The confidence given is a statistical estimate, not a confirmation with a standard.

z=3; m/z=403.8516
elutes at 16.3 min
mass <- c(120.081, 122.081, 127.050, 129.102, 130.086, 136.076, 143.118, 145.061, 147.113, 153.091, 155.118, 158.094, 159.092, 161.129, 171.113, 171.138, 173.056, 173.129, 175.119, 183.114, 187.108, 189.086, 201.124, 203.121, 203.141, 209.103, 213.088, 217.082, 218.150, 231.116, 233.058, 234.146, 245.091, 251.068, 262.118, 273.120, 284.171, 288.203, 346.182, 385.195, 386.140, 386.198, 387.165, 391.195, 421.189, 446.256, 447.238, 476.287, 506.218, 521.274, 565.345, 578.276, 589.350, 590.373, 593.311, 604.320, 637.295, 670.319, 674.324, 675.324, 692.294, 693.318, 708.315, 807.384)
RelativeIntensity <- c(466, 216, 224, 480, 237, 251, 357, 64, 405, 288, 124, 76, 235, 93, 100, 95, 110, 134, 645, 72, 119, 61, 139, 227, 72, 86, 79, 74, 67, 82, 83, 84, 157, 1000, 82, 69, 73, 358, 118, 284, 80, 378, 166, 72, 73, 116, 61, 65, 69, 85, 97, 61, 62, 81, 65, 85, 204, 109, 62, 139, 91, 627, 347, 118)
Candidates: {"GDVMVTC[Carbamidomethyl]YHK": "90%"}
Elemental formula: C51H80N14O16S2
Precursor error: +1.0 ppm
Share of listed intensity explained: 19%
Cleavages seen: 6 of 9
Neutral mass: 1208.533 Da
Ions assigned:
ion	m/z
y1-H2O	129.102
y1	147.113
y5	708.315
imm(Y)	136.076
y1-NH3	130.086
y6	807.384
b2	173.056
y2	284.171
a2	145.061
y3	447.238

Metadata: Biological source: Homo sapiens. Sample conditions: material: laser-microdissected glomeruli (FFPE kidney biopsy). Proteins were subjected to digestion with trypsin.